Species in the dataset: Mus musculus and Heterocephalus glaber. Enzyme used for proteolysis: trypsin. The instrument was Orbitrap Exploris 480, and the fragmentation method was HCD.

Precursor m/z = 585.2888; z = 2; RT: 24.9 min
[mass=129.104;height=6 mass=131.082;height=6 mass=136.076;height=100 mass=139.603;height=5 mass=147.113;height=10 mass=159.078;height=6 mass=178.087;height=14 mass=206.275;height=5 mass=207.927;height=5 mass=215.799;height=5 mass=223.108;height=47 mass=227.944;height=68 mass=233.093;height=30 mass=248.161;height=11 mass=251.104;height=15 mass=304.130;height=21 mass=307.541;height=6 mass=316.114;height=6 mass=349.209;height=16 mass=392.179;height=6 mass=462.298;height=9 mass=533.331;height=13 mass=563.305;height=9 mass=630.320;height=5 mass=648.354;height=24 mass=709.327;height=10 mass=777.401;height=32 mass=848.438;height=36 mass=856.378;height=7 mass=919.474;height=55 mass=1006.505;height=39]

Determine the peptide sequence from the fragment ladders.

In neutral form, the 2+ precursor at m/z 585.2888 has a mass of 1168.563 Da.

y ions in order from the C-terminus, measured from water plus a proton (19.018):
y1 147.113: +128.095 = K
y2 248.161: +101.048 = T
y3 349.209: +101.048 = T
y4 462.298: +113.089 = L/I
y5 533.331: +71.033 = A
y6 648.354: +115.023 = D
y7 777.401: +129.047 = E
y8 848.438: +71.037 = A
y9 919.474: +71.036 = A
y10 1006.505: +87.031 = S
MH+ - last y ion: 163.07 = Y

Matched peptide: YSAAEDALTTK. Calculated mass: 1168.561 Da. Caveat: nothing in these steps tells L from I.

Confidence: 0.99
Interpreted peaks: {"147.11": "y(1)", "248.16": "y(2)", "349.21": "y(3)", "462.30": "y(4)", "533.33": "y(5)", "648.35": "y(6)", "777.40": "y(7)", "848.44": "y(8)", "919.47": "y(9)", "1006.51": "y(10)", "251.10": "b(2)", "129.10": "y(1)-H2O", "233.09": "b(2)-H2O", "304.13": "b(3)-H2O", "223.11": "a(2)", "131.08": "SA-CO internal", "159.08": "SA internal", "316.11": "AED internal", "136.08": "immonium Y"}